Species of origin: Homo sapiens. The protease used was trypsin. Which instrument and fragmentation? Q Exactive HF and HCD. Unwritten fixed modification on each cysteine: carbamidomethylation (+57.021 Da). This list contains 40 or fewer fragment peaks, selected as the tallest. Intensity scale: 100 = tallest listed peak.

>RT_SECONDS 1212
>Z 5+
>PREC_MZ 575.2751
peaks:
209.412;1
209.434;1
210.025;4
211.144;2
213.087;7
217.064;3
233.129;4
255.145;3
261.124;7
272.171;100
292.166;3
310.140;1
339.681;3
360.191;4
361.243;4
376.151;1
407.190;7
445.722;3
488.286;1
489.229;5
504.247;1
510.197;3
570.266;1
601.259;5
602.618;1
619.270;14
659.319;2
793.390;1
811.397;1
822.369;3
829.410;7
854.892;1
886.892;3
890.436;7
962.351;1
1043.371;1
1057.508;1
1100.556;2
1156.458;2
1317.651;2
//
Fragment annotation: y2 (272.171), y5++ (339.681), y6 (793.390), y7 (890.436), y7++ (445.722), b9 (1043.371), b10 (1156.458), b14++ (822.369), b15++ (886.892), y2-NH3 (255.145), int. PL (211.144), int. PD (213.087), int. PY-CO (233.129), int. PY (261.124), int. YK (292.166), int. PYV (360.191), int. PDY (376.151), int. DYK (407.190), int. KPYV (488.286), int. PDYK (504.247), int. PDYKD (619.270)
Leading candidate: M[+15.9949]NVGHEDDELKPYVEPLPDYKDPR [0.90]
Mods: oxidation on M1 | Mass error: +0.2 ppm | Backbone bonds with an ion: 8 of 23 | Protein match: Serine/threonine-protein kinase MARK2 (MARK2, Q7KZI7) | Protein positions: 304-327 | Observed mass: 2871.339 Da